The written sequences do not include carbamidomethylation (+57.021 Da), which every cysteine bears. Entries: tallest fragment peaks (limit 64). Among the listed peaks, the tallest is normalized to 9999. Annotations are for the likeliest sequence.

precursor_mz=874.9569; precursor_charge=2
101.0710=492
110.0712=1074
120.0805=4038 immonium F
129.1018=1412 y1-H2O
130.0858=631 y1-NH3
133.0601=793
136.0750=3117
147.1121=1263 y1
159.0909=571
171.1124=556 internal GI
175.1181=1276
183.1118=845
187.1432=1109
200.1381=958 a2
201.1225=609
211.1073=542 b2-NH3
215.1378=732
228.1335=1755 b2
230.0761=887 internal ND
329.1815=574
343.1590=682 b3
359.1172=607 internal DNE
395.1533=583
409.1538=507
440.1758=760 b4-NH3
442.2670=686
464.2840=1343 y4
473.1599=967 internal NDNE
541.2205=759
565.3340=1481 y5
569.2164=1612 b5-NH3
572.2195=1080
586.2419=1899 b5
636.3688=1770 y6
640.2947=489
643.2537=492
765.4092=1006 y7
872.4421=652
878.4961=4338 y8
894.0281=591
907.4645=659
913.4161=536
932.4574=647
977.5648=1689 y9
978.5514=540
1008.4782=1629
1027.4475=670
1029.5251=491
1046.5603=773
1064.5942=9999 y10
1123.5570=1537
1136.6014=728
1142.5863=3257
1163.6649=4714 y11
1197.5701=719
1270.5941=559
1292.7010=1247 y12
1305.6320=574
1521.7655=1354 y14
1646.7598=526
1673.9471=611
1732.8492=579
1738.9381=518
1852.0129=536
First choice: LNDNEVSVLEATGIFK - confident
Calculated mass: 1747.8992 Da | Bond coverage: 12 of 15 | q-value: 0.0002 | Precursor neutral mass: 1747.899 Da

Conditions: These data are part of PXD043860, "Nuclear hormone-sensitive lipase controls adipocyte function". Organism of origin: Homo sapiens. Cleavage enzyme: trypsin. The spectra were recorded on Q Exactive. Where isotope peaks gave a fragment's charge, it was converted to its singly charged m/z.